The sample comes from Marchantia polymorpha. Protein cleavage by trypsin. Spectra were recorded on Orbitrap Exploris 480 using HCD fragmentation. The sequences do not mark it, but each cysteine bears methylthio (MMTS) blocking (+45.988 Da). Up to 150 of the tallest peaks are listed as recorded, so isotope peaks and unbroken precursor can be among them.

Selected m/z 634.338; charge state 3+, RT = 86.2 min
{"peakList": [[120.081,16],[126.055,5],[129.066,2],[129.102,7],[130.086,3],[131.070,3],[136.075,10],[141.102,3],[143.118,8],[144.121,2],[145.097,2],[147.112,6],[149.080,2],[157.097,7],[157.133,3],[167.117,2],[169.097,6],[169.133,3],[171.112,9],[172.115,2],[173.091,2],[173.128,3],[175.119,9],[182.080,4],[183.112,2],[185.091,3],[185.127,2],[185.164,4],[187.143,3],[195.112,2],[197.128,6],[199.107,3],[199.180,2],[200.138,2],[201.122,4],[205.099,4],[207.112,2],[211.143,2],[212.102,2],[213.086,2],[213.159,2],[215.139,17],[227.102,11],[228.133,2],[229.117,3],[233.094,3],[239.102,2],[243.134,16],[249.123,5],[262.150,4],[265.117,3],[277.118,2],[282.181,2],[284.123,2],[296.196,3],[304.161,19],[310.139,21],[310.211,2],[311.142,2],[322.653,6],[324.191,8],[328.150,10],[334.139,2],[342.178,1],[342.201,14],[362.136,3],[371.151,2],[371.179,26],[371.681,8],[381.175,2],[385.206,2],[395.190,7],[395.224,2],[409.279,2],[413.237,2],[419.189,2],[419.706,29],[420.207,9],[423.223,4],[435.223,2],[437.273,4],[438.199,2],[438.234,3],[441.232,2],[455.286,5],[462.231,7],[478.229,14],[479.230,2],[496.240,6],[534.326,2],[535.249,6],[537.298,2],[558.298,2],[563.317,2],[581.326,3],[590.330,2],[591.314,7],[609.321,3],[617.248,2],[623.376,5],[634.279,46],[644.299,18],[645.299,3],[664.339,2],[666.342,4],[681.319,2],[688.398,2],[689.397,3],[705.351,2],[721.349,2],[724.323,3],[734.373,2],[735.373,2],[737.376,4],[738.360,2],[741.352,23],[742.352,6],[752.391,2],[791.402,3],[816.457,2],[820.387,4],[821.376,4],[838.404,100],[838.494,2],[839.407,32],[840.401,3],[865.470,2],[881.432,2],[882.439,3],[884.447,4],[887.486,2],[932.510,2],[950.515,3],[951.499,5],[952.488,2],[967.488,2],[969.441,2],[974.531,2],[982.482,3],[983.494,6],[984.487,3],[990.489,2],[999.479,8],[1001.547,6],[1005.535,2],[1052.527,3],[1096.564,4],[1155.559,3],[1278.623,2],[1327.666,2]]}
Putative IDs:
1. EIVLPAPETIPPPQDER (confidence 99%)
Mods: none
Matched intensity: 56%
Bonds covered: 12 of 16
Protein: Uncharacterized protein (MARPO_0081s0068, A0A2R6WKH0)
Position in protein: 7568-7584
Fragment ions: 141.102: internal-PA-CO, 167.117: internal-PP-CO, 169.097: internal-PA, 175.119: y1, 185.164: internal-IV-CO, 195.112: internal-PP, 199.107: internal-PE-CO, 211.143: internal-LP, 213.159: internal-IV, 215.139: a2, 227.102: internal-PE, 243.134: b2, 282.181: internal-LPA, 304.161: y2, 310.139: internal-PET-H2O, 310.211: internal-VLP, 311.142: internal-PET-H2O isotope, 322.653: y5++, 324.191: b3-H2O, 328.150: internal-PET, 342.201: b3, 371.179: y6++, 371.681: y6++ isotope, 395.190: internal-PAPE, 419.189: y3, 419.706: y7++, 420.207: y7++ isotope, 437.273: b4-H2O, 438.199: internal-PPQD, 441.232: internal-PETI, 455.286: b4, 496.240: internal-PAPET, 534.326: b5-H2O, 535.249: internal-PPPQD, 609.321: internal-PAPETI, 623.376: b6, 644.299: y5, 645.299: y5 isotope, 724.323: y6-NH3, 741.352: y6, 742.352: y6 isotope, 820.387: y7-H2O, 821.376: y7-NH3, 838.404: y7, 839.407: y7 isotope, 932.510: b9-H2O, 950.515: b9, 1052.527: y9, 1278.623: y11